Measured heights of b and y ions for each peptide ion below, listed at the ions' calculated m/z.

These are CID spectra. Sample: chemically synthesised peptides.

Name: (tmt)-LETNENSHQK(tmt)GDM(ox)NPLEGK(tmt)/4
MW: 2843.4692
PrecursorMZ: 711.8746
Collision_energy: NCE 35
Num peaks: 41
376.2757 40 y1
386.7419 80 y5^2
433.2972 410 y2
472.2969 30 b2
547.2983 170 b10^3
562.3398 579 y3
564.3115 70 y11^3
566.3055 30 b11^3
573.3445 40 b3
577.7856 40 b8^2
604.6478 639 b12^3
609.9977 70 y12^3
639.0084 40 y13^3
641.8149 140 b9^2
653.6596 160 b13^3
675.4238 120 y4
677.0228 110 y14^3
687.3875 120 b4
691.6739 999 b14^3
720.0369 10 y15^3
724.0248 370 b15^3
772.4766 260 y5
781.9343 110 y10^2
791.7338 10 y17^3
816.4301 60 b5
820.4438 50 b10^2
823.7408 60 b18^3
845.9636 80 y11^2
848.9546 20 b11^2
886.5195 40 y6
906.4680 130 b12^2
914.4930 30 y12^2
930.4730 40 b6
958.0090 10 y13^2
979.9857 60 b13^2
1017.5050 60 b7
1033.5549 60 y7
1037.0072 200 b14^2
1154.5640 10 b8
1205.6034 20 y9
1206.5969 10 b17^2

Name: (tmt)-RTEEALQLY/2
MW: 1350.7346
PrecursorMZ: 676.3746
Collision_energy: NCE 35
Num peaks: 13
295.1652 40 y2
373.2057 30 b4^2
386.2713 10 b1
408.7243 30 b5^2
465.2663 60 b6^2
529.2956 999 b7^2
585.8376 490 b8^2
616.3616 30 b3
745.4042 40 b4
816.4413 40 b5
929.5254 110 b6
1057.5840 170 b7
1170.6680 20 b8

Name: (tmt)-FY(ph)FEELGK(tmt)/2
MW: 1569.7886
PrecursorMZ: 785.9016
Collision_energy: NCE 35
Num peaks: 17
376.2757 330 y1
377.2386 190 b1
402.7369 10 y5^2
433.2972 190 y2
476.2711 30 y6^2
546.3813 260 y3
597.7859 60 y7^2
620.2683 200 b2
675.4238 170 y4
767.3367 999 b3
804.4664 90 y5
896.3793 150 b4
951.5349 160 y6
1025.4219 180 b5
1138.5060 140 b6
1194.5646 170 y7
1195.5275 200 b7

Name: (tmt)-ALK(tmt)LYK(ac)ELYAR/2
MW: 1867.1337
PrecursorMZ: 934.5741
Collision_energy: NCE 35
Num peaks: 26
301.2073 110 b1
409.2194 60 y3
414.2914 100 b2
522.3035 460 y4
524.3520 110 b5^2
609.4047 350 b6^2
651.3461 170 y5
673.9260 999 b7^2
727.9321 170 y9^2
730.4681 859 b8^2
771.5493 529 b3
784.4741 639 y10^2
811.9998 509 b9^2
821.4516 240 y6
847.5183 500 b10^2
884.6334 380 b4
984.5149 430 y7
1047.6967 240 b5
1097.5990 539 y8
1217.8022 250 b6
1346.8448 569 b7
1454.8568 240 y9
1459.9288 170 b8
1567.9409 200 y10
1622.9922 150 b9
1694.0293 270 b10

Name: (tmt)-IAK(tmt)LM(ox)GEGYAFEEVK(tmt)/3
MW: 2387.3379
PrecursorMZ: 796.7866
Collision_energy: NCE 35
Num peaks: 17
376.2757 599 y1
442.8203 200 b4^2
475.3441 599 y2
604.3867 599 y3
609.3701 400 b7^2
637.8808 200 b8^2
719.4124 799 b9^2
733.4293 799 y4
754.9310 999 b10^2
828.4652 400 b11^2
880.4977 799 y5
892.9865 599 b12^2
951.5349 599 y6
957.5078 799 b13^2
1007.0420 400 b14^2
1023.5527 400 y14^2
1171.6196 400 y8

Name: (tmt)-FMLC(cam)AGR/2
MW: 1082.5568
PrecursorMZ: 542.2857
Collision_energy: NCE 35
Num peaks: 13
175.1190 200 y1
232.1404 70 y2
288.6497 40 y5^2
303.1775 90 y3
377.2386 549 b1
463.2082 240 y4
508.2791 709 b2
576.2922 410 y5
621.3632 789 b3
707.3327 999 y6
781.3938 749 b4
852.4309 599 b5
909.4524 689 b6

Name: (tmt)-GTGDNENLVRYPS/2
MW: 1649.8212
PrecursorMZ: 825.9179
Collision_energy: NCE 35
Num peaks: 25
287.1917 40 b1
366.1660 30 y3
388.2393 40 b2
445.2608 40 b3
489.2562 20 y8^2
522.2671 110 y4
560.2878 869 b4
621.3355 110 y5
643.3386 999 b10^2
674.3307 110 b5
724.8702 470 b11^2
734.4196 80 y6
773.3966 210 b12^2
803.3733 400 b6
848.4625 240 y7
917.4162 190 b7
977.5051 30 y8
1030.5002 240 b8
1091.5480 829 y9
1129.5687 180 b9
1206.5750 20 y10
1263.5964 60 y11
1285.6698 10 b10
1364.6440 40 y12
1448.7332 10 b11

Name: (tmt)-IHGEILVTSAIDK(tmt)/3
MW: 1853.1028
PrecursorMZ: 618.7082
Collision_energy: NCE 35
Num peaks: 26
333.6923 22 b4^2
376.2757 255 y1
390.2343 166 b5^2
432.2554 78 y6^2
446.7763 555 b6^2
480.3132 11 b2
481.7896 22 y7^2
491.3027 910 y2
496.3105 777 b7^2
537.3347 11 b3
538.3317 433 y8^2
546.8344 422 b8^2
590.3504 189 b9^2
594.8737 22 y9^2
604.3867 999 y3
625.8690 244 b10^2
666.3773 33 b4
675.4238 233 y4
682.4109 943 b11^2
739.9244 522 b12^2
762.4559 155 y5
779.4613 55 b5
863.5035 144 y6
892.5453 100 b6
962.5720 11 y7
991.6138 44 b7

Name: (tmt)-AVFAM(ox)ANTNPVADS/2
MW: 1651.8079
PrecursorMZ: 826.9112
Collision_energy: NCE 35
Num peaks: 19
301.2073 51 b1
400.2757 101 b2
488.2351 316 y5
547.3442 114 b3
602.2780 126 y6
618.3813 152 b4
703.3257 177 y7
765.4167 696 b5
817.3687 228 y8
836.4538 164 b6
888.4058 101 y9
950.4967 126 b7
1035.4412 76 y10
1051.5444 266 b8
1106.4783 51 y11
1165.5873 999 b9
1253.5466 63 y12
1352.6151 25 y13
1361.7085 63 b11

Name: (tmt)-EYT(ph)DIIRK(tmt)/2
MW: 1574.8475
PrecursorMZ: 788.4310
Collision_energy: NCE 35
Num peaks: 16
359.2128 60 b1
376.2757 140 y1
379.7761 30 y4^2
522.2761 40 b2
532.3768 40 y2
600.7968 999 b7^2
609.3282 10 y7^2
645.4609 60 y3
703.2902 20 b3
758.5450 430 y4
818.3171 140 b4
873.5719 280 y5
931.4011 40 b5
1044.4852 30 b6
1200.5863 40 b7
1217.6493 30 y7

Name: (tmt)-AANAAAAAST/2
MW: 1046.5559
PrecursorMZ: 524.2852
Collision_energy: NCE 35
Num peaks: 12
207.0975 167 y2
278.1347 83 y3
349.1718 83 y4
420.2089 250 y5
486.2874 83 b3
491.2460 167 y6
557.3245 42 b4
628.3616 167 b5
676.3260 42 y8
699.3987 458 b6
770.4358 541 b7
841.4730 999 b8

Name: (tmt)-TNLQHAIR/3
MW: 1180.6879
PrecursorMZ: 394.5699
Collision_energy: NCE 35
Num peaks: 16
175.1190 120 y1
248.6532 350 y4^2
288.2030 180 y2
312.6824 40 y5^2
331.2179 30 b1
359.2401 579 y3
369.2245 70 y6^2
412.2348 290 b5^2
426.2459 10 y7^2
445.2608 679 b2
447.7534 170 b6^2
496.2990 999 y4
504.2954 110 b7^2
558.3448 370 b3
624.3576 90 y5
686.4034 320 b4